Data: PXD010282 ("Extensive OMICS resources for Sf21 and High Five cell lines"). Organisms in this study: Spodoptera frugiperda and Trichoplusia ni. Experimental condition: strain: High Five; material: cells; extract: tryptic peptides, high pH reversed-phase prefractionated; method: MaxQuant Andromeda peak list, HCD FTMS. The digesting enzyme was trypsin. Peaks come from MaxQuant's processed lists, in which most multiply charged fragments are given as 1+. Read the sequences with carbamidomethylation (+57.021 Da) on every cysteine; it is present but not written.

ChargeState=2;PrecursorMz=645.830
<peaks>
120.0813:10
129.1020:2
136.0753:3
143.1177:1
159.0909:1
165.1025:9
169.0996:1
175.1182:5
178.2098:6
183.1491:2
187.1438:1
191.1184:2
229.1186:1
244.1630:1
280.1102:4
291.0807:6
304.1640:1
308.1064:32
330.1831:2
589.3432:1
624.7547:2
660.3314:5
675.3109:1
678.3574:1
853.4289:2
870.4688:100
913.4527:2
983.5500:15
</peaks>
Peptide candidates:
1) FCIPIINEER - very strong
PTMs: only the fixed ones
Formula: C57H91N15O17S
Calculated mass: 1289.6438 Da
Source protein: DNA replication complex GINS protein SLD5 (LOC113492695, A0A7E5VCT8)
Neutral mass: 1289.645 Da
Fragment ions:
<peaks>
120.0813:10 (Imm-F)
129.1020:2 (n/a)
136.0753:3 (n/a)
143.1177:1 (n/a)
159.0909:1 (n/a)
165.1025:9 (n/a)
169.0996:1 (n/a)
175.1182:5 (y1)
178.2098:6 (n/a)
183.1491:2 (n/a)
187.1438:1 (n/a)
191.1184:2 (n/a)
229.1186:1 (n/a)
244.1630:1 (n/a)
280.1102:4 (a2)
291.0807:6 (n/a)
304.1640:1 (y2)
308.1064:32 (b2)
330.1831:2 (n/a)
589.3432:1 (n/a)
624.7547:2 (n/a)
660.3314:5 (y5)
675.3109:1 (n/a)
678.3574:1 (n/a)
853.4289:2 (n/a)
870.4688:100 (y7)
913.4527:2 (n/a)
983.5500:15 (y8)
</peaks>